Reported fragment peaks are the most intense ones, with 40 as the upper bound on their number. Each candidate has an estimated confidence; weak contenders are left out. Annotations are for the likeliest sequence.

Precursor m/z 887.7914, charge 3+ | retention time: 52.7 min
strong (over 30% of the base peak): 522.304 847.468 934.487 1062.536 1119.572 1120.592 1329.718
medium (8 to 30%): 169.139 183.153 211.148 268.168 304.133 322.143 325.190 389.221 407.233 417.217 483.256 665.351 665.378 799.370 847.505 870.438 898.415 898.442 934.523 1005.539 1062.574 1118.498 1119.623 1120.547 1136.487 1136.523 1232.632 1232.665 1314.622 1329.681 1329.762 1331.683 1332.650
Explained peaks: 522.304: y4, 847.468: y7, 934.487: y8, 1005.539: y9, 1062.574: y10, 1119.572: y11, 1232.665: y12, 1329.718: y13, 665.351: y13²⁺, 322.143: b3, 1136.523: b13, 1332.650: b15, 304.133: b3-H2O, 417.217: b4-H2O, 1118.498: b13-H2O, 1314.622: b15-H2O, 183.153: int IP-CO, 211.148: int IP, 268.168: int PLG, 325.190: int PLGG, 483.256: int PLGGAS, 1120.592: y11 M+1
Top hit: YGTIPTSSSAGGGPVPLGGASPLDFISR
P(correct): 0.90
Also possible: none
Cleavages seen: 10 of 27; From protein: PRA1 family protein (PRA1F3, A0A3L6FQ08); Protein positions: 4-31; Species: Zea mays; Neutral mass: 2660.352 Da

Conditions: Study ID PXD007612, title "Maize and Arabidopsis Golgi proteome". Organisms in this study: Arabidopsis thaliana and Zea mays. Proteins were subjected to digestion with trypsin. Note that the instrument was TripleTOF 5600.